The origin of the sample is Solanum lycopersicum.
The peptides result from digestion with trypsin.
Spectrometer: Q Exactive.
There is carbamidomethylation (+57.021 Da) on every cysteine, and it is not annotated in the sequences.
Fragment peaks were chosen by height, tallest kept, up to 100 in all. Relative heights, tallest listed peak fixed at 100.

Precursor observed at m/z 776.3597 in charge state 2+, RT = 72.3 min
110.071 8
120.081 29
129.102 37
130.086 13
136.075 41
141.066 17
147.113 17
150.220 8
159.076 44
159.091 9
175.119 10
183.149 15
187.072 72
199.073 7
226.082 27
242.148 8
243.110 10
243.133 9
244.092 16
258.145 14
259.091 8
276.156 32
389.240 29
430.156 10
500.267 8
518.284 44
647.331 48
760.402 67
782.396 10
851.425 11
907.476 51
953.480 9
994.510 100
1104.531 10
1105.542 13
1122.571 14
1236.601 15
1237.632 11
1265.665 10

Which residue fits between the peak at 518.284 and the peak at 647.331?
Spacing 129.047 -> glutamate (E), residue mass 129.043.

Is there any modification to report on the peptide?
No modifications to list.

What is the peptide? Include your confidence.
GEENQSFLEELEK
Probability: 99%
Alternative assignments: n/a

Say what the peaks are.
immonium F = 120.08 | y1-H2O = 129.10 | y1-NH3 = 130.09 | y1 = 147.11 | a2 = 159.08 | b2 = 187.07 | int(EN-H2O) = 226.08 | int(NQ) = 243.11 | int(LE) = 243.13 | int(EN) = 244.09 | y2-H2O = 258.15 | int(EE) = 259.09 | y2 = 276.16 | y3 = 389.24 | b4 = 430.16 | y4-H2O = 500.27 | y4 = 518.28 | y5 = 647.33 | y6 = 760.40 | y7 = 907.48 | y8 = 994.51 | y9-NH3 = 1105.54 | y9 = 1122.57 | y10 = 1236.60

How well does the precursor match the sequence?
Expected m/z 776.3623; deviation -3.3 ppm.

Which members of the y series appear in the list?
y1, y2, y3, y4, y5, y6, y7, y8, y9 and y10.